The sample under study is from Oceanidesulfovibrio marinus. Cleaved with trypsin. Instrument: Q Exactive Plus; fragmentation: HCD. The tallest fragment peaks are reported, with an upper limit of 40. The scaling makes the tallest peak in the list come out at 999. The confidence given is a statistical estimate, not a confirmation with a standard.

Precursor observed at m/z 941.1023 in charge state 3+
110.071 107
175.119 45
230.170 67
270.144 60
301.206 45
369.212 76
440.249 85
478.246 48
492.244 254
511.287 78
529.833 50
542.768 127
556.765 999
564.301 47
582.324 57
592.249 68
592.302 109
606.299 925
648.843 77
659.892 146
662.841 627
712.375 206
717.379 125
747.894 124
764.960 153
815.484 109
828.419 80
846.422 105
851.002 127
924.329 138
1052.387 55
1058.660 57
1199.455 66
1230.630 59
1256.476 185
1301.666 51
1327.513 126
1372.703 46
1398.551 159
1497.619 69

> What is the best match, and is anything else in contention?
(+229.16)-QMLDEHEVLVAAGFQGC(+57.02)DEC(+57.02)QR, confident

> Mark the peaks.
110.071	immonium H
175.119	y1
230.170	whole tag
492.244	b6++
556.765	b7++
592.249	y4
606.299	b8++
662.841	b9++
712.375	b10++
717.379	b4
747.894	b11++
828.419	b5-H2O
846.422	b5
924.329	y7
1052.387	y8
1199.455	y9
1256.476	y10
1327.513	y11
1398.551	y12
1497.619	y13

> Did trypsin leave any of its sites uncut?
None present.

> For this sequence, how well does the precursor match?
The m/z calculates to 941.1017, so the error is +0.7 ppm.